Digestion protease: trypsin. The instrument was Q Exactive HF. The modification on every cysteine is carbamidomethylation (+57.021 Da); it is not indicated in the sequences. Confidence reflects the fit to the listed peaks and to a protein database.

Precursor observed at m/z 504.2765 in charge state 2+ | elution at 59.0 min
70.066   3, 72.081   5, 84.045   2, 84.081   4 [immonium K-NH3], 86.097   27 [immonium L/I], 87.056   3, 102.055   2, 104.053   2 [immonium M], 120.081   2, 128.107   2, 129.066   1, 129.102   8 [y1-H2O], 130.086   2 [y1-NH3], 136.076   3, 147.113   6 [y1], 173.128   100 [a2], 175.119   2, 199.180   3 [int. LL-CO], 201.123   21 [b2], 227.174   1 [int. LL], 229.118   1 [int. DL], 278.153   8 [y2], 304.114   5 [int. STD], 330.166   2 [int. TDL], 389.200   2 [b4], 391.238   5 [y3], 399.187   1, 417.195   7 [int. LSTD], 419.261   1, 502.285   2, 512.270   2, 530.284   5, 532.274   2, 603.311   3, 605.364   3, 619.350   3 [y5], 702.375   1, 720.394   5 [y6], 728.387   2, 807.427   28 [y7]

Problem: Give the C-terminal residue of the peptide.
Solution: K = lysine.

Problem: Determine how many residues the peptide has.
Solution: 9 amino acid residues.

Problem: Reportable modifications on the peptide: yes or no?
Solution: Negative.

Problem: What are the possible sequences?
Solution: SLSTDLLMK
Posterior probability: 99%